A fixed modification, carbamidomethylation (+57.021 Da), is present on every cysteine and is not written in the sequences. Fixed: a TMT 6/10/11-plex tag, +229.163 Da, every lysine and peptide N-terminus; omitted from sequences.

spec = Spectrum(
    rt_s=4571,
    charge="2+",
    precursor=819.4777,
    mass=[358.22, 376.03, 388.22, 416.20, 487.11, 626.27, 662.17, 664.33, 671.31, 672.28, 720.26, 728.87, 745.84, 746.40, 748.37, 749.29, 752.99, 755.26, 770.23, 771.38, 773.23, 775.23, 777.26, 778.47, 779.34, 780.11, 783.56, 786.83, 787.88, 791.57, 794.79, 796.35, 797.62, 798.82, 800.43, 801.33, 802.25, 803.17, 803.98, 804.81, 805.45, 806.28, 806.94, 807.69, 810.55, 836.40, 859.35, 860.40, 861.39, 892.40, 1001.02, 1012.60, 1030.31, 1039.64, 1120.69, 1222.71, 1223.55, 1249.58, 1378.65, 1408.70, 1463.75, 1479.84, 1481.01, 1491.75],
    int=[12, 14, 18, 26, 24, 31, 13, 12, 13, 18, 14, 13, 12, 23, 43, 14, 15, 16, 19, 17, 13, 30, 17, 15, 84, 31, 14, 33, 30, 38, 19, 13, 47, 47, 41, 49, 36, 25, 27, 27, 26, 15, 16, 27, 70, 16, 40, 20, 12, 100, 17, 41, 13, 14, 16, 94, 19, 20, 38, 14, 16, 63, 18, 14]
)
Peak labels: y11 = 1222.71 | precursor-H2O^2+ = 810.55 | y9 = 1012.60 | b4 = 626.27 | b2 = 416.20 | y11 13C = 1223.55 | a2 = 388.22 | y6-NH3 = 672.28 | b6 = 836.40 | b12 = 1463.75 | y6-H2O = 671.31 | y3-NH3 = 358.22
Putative IDs:
1. GEPLPLLSQVAER 0.90
Formula: C70[13C]4H125N18[15N]O22 | Matched intensity: 21% | Backbone bonds with an ion: 4 of 12 | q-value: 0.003 | Measured neutral mass: 1636.941 Da | Order not fixed by the main ion series: G1-E2, P3-L4, P5-L6, L7-E12

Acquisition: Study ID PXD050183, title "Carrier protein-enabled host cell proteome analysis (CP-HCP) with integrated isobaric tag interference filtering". Sample from Escherichia coli. Protein digestion was performed with trypsin. Instrument: Orbitrap Fusion, CID. The fragment scans are low resolution (about ±0.5 m/z).